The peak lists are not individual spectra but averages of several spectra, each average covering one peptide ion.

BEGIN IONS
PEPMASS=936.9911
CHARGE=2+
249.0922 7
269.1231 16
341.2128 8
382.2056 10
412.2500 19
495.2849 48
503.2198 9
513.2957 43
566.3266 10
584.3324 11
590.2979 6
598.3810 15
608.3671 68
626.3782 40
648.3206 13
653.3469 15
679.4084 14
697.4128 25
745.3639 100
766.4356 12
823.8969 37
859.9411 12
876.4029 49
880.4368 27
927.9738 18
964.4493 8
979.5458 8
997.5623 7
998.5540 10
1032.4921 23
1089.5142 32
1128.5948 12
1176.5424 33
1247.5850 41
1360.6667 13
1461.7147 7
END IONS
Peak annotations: 648.3206 (y5); 745.3639 (y6 +P); 876.4029 (y7 +M); 1032.4921 (y9 +GV); 1089.5142 (y10 +G); 1176.5424 (y11 +S); 1247.5850 (y12 +A); 1360.6667 (y13 +I); 1461.7147 (y14 +T); 823.8969 (y17 2+ +GGA); 880.4368 (y18 2+ +L); 341.2128 (b4); 412.2500 (b5 +A); 513.2957 (b6 +T); 626.3782 (b7 +I); 697.4128 (b8 +A); 997.5623 (b12); 1128.5948 (b13 +M); 495.2849 (b6-H2O); 608.3671 (b7-H2O); 679.4084 (b8-H2O); 766.4356 (b9-H2O); 979.5458 (b12-H2O); 598.3810 (a7); 927.9738 (prec-H2O 2+); 590.2979 (internal-PNIHQ)
Peptide matches:
1. LLGGATIASGGVMPNIHQH | 0.99
Mods: none | Chemical formula: C81H133N25O24S | Calculated mass: 1871.9676 Da

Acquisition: Species of origin: Zea mays. These are CID spectra.